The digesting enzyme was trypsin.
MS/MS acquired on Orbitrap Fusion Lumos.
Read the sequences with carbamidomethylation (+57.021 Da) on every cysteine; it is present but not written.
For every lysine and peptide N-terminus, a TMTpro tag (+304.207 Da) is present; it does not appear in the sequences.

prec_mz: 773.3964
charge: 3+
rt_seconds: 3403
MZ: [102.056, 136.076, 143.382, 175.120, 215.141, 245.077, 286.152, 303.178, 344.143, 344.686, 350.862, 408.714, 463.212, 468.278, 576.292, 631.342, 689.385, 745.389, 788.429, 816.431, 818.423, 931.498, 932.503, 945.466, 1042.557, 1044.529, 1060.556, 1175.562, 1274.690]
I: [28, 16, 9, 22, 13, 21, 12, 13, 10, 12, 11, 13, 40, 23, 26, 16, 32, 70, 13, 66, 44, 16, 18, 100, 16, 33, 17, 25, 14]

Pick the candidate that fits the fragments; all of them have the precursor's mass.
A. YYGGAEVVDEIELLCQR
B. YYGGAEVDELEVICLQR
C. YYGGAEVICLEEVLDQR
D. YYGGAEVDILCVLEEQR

A

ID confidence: near certain, 99%
Peaks accounted for:
imm(E) 102.06
imm(Y) 136.08
y1 175.12
internal DE 245.08
y2-NH3 286.15
y2 303.18
internal VDE 344.14
y3 463.21
b1 468.28
y4 576.29
b2 631.34
y5 689.39
b4 745.39
a5 788.43
b5 816.43
y6 818.42
y7 931.50
y7 iso1 932.50
b6 945.47
b7 1044.53
y8 1060.56
y9 1175.56